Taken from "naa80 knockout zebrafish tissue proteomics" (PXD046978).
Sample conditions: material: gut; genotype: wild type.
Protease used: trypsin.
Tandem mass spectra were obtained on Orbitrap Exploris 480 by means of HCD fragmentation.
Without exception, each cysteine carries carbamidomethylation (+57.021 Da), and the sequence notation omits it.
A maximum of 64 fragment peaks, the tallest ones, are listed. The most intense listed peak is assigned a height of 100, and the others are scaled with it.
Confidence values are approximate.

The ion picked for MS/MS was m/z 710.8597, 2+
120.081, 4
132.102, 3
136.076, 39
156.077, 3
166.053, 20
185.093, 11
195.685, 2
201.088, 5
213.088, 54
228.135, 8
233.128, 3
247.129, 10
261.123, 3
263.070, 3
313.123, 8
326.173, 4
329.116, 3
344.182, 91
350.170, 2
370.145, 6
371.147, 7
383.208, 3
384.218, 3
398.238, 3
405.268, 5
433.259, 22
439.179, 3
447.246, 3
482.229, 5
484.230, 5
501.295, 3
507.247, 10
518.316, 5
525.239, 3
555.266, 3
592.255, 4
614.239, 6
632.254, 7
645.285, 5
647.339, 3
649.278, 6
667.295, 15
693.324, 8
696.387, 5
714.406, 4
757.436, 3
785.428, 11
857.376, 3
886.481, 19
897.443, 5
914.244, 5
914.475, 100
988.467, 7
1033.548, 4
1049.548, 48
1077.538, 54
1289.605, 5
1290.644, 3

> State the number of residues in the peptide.
Number of residues: 12.

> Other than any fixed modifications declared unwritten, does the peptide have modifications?
The answer is no.

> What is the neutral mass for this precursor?
1419.705 Da, obtained as 2 × (m/z − 1.00728).

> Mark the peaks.
132.10 is y(1); 136.08 is immonium Y; 185.09 is PS internal; 201.09 is AE internal; 213.09 is PD internal; 233.13 is YP-CO internal; 247.13 is y(2); 261.12 is YP internal; 326.17 is y(3)-H2O; 344.18 is y(3); 384.22 is b(7)-H2O++; 405.27 is a(3); 433.26 is b(3); 482.23 is PPSAE internal; 507.25 is y(4); 645.29 is PPSAEY internal; 696.39 is b(6)-H2O; 714.41 is b(6); 757.44 is a(7); 785.43 is b(7); 886.48 is a(8); 897.44 is b(8)-NH3; 914.48 is b(8); 988.47 is y(9); 1049.55 is a(9); 1077.54 is b(9); 1289.61 is b(11)

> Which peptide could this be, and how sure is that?
RIYPPSAEYPDL (prob. 99%)